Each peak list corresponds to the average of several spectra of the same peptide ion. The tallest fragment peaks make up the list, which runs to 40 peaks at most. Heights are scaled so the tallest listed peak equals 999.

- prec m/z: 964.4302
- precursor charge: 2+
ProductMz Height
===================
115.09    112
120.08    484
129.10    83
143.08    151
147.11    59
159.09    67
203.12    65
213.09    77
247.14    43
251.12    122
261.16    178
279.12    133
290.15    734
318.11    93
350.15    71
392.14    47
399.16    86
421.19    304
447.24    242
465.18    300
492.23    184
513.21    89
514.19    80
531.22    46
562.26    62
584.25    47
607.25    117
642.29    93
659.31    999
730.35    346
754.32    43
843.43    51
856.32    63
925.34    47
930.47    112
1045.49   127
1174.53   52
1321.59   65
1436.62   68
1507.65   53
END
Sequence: (+43.01)-VFMADFEDSLAPDWNK (99%)
Mods: carbamylation on the N-terminus
Chemical formula: C87H122N20O28S
Calculated mass: 1926.8458 Da
Matched intensity: 93%
Backbone bonds with an ion: 15 of 15
Source protein: Malate synthase A (aceB, P08997)
Species: Escherichia coli
Annotation:
115.09	a1
120.08	immonium F
129.10	y1-H2O
143.08	b1
147.11	y1
159.09	immonium W
213.09	internal PD
251.12	internal FM-CO
261.16	y2
279.12	internal FM
290.15	b2
318.11	internal MAD
350.15	internal FMA
392.14	internal DFE
399.16	internal PDW
421.19	b3
447.24	y3
465.18	internal FMAD
492.23	b4
513.21	internal PDWN
562.26	y4
607.25	b5
642.29	y5-NH3
659.31	y5
730.35	y6
754.32	b6
843.43	y7
930.47	y8
1045.49	y9
1174.53	y10
1321.59	y11
1436.62	y12

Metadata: The material is from Escherichia coli. Fragmentation technique: HCD.